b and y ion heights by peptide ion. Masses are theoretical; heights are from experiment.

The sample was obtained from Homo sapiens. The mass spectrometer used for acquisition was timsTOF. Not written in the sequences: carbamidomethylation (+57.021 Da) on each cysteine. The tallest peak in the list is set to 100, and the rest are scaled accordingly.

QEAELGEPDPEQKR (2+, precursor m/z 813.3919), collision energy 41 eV
303.214:100 "y(2)"
431.272:10 "y(3)"
458.188:48 "b(4)"
571.272:23 "b(5)"
628.294:48 "b(6)"
657.368:33 "y(5)"
757.336:63 "b(7)"
869.448:71 "y(7)"
998.490:68 "y(8)"
1055.512:21 "y(9)"
1168.596:16 "y(10)"
1297.638:40 "y(11)"

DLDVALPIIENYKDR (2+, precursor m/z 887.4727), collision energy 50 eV
229.118:40 "b(2)"
344.145:54 "b(3)"
418.241:8 "y(3)"
443.214:95 "b(4)"
514.251:100 "b(5)"
581.304:69 "y(4)"
627.335:42 "b(6)"
695.347:32 "y(5)"
724.388:41 "b(7)"
824.390:7 "y(6)"
937.474:38 "y(7)"
1147.611:47 "y(9)"
1260.695:54 "y(10)"
1331.732:45 "y(11)"

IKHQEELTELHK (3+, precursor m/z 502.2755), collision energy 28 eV
284.172:68 "y(2)"
439.740:100 "b(7)²⁺"
526.298:31 "y(4)"
563.791:73 "y(9)²⁺"
627.346:33 "y(5)"
632.320:85 "y(10)²⁺"
696.367:43 "y(11)²⁺"
740.430:86 "y(6)"
765.389:59 "b(6)"
869.473:29 "y(7)"
998.515:36 "y(8)"
1108.563:74 "b(9)"
1126.574:28 "y(9)"